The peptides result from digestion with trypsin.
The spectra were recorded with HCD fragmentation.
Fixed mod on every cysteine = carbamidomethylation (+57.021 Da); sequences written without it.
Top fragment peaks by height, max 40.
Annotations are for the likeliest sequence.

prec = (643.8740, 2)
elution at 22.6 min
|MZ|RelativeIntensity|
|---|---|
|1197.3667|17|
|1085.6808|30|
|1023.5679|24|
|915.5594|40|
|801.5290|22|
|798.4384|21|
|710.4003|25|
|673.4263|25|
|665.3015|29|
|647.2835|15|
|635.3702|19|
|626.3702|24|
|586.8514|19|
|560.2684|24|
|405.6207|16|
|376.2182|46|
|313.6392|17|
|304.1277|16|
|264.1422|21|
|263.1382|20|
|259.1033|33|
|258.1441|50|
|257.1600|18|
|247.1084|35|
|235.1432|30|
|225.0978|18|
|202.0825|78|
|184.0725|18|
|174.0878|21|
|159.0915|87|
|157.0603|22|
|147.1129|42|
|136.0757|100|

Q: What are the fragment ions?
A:
- y1, 147.1129
- y3, 376.2182
- y6, 673.4263
- y7, 801.5290
- y8, 915.5594
- y10, 1085.6808
- y11++, 586.8514
- b2, 202.0825
- b3, 259.1033
- b8, 798.4384
- y2-H2O, 257.1600
- y2-NH3, 258.1441
- b2-H2O, 184.0725
- a2, 174.0878
- prec-NH3++, 635.3702

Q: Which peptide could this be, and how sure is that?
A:
1) NSGLNKLAITQK (99%)

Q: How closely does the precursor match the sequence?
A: Theoretical m/z = 643.8750, thus error = -1.5 ppm.

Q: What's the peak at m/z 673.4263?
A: m/z 673.4263 is identified as y6, representing the last 6 residues (LAITQK), charge 1+.